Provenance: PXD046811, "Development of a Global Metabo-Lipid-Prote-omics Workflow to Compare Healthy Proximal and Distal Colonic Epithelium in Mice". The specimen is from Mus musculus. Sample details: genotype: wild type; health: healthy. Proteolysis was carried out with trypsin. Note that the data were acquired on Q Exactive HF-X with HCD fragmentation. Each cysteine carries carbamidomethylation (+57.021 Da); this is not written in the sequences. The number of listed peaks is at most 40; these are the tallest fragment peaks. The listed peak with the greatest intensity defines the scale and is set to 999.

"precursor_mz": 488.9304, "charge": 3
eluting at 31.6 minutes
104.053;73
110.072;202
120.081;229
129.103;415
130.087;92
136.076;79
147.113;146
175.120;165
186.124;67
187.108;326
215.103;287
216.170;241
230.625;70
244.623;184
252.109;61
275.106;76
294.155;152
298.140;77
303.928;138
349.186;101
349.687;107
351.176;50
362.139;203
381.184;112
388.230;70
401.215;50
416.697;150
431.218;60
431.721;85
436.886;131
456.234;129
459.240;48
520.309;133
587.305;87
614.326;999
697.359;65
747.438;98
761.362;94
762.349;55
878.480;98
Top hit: HNVHVMNISTGKK (99%)
Modifications: none; Calculated monoisotopic mass: 1463.7667 Da; Matched intensity: 32%; Bond coverage: 8 of 12; From protein: WD repeat-containing protein 13 (Wdr13, Q91V09); Neutral mass: 1463.769 Da; Order taken from the database: H1-N2, S9-K12
Ion assignments: M immonium at 104.053; H immonium at 110.072; y1-H2O at 129.103; y1-NH3 at 130.087; y1 at 147.113; b4++ at 244.623; b2 at 252.109; b5++ at 294.155; b3 at 351.176; b7++ at 416.697; y5 at 520.309; b5 at 587.305; y7 at 747.438; y8 at 878.480
Probable second peptide in the scan: DVM(ox)PEVNR/2 at m/z 488.23, with y1 at 175.120; b2 at 215.103; b3 at 362.139; y3 at 388.230; y5 at 614.326; y6 at 761.362